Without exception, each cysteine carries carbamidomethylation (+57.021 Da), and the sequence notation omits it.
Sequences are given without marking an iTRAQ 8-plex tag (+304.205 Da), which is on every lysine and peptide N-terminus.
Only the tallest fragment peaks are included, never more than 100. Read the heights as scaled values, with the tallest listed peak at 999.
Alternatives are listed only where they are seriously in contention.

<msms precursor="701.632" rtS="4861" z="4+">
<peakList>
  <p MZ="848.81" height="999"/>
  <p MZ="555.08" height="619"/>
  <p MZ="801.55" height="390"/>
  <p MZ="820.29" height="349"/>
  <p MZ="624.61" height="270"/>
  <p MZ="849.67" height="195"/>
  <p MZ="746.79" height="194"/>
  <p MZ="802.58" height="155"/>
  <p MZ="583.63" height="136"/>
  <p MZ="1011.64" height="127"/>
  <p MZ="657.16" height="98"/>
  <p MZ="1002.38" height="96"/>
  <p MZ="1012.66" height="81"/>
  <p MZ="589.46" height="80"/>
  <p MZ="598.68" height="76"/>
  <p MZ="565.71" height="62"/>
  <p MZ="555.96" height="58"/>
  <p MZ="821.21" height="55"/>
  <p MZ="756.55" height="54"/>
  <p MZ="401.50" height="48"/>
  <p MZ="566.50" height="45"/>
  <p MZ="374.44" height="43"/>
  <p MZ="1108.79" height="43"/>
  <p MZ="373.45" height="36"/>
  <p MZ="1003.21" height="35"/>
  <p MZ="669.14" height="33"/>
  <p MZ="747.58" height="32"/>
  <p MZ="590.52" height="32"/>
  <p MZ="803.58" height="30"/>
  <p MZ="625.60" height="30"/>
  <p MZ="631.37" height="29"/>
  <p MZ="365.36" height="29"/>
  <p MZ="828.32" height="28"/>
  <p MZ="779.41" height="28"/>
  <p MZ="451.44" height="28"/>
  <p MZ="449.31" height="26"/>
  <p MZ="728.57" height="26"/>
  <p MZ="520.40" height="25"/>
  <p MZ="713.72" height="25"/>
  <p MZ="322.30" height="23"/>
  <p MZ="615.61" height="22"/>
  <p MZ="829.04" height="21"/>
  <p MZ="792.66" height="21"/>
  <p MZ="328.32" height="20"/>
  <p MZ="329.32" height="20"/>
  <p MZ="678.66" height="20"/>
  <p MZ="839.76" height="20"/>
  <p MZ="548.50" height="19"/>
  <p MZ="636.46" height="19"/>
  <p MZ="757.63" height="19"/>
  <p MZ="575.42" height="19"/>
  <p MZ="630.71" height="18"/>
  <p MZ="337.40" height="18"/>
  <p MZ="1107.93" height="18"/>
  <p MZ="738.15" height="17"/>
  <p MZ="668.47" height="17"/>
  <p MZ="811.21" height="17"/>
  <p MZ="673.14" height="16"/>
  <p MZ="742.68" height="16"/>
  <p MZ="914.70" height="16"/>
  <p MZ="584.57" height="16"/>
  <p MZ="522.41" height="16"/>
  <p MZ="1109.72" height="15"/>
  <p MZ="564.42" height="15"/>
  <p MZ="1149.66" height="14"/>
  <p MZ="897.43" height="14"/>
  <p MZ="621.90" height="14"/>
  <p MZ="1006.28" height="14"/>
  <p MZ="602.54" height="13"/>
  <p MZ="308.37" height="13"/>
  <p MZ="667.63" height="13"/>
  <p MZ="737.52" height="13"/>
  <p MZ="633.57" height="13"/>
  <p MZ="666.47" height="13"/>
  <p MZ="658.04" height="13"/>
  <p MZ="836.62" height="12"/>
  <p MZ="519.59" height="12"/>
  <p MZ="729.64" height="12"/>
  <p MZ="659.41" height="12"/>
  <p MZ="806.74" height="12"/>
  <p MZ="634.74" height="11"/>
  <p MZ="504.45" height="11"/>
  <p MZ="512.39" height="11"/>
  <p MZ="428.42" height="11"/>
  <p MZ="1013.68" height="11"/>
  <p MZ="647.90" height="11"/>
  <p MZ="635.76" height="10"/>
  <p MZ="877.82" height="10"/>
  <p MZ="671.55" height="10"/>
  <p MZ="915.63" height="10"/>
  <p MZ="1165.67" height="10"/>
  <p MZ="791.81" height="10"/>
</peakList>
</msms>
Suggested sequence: VSVTARDDVPFFGPPLPDPAVFR (firm, 99%)
Molecular formula: C124[13C]7H199N32[15N]O35 | Intensity explained: 67% | From protein: Rap1 GTPase-activating protein (Rap1gap, A0A8I5ZN32) | Location: 398-420 | Stretches of unproven order: V1-V9, P10-F11, P15-L16, P17-D18, P19-V21, F22-R23
Peak identities: 322.30 y2; 401.50 y7(2+); 555.08 y10(2+); 583.63 y11(2+); 589.46 y5; 624.61 b9(2+); 657.16 y12(2+); 746.79 b11(2+); 801.55 y7; 802.58 y7 isotope; 820.29 b12(2+); 848.81 b13(2+); 1002.38 b16(2+); 1011.64 y9; 1012.66 y9 isotope; 1108.79 y10; 1109.72 y10 isotope

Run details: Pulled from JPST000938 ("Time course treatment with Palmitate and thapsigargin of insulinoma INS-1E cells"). The analysed material came from Rattus rattus. Sample conditions: material: INS-1E insulinoma cells; strain: INS-1E. Digested with trypsin. The measurements used LTQ Orbitrap Velos as the mass spectrometer and CID for fragmentation. MS2 resolution: low (0.5 m/z tolerance).